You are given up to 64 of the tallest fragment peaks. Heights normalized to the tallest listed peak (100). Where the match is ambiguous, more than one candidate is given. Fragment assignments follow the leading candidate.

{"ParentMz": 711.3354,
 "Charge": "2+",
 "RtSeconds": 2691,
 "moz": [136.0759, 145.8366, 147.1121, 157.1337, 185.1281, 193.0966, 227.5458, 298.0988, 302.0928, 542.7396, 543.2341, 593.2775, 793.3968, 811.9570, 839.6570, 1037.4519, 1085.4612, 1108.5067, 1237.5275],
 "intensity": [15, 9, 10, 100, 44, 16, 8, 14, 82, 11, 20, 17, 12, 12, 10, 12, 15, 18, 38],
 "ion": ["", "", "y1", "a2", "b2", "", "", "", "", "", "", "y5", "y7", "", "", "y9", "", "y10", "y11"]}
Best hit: AIEADESLSTEEK, 0.99
Chemical formula: C58H96N14O27
Calculated mass: 1420.6569 Da
Backbone bonds with an ion: 6 of 12

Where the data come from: Sample organism: Arabidopsis thaliana. Experimental condition: strain: Columbia-0; genotype: wild type. The peptides come from proteins digested with trypsin. MS/MS on Q Exactive HF, fragmentation by HCD.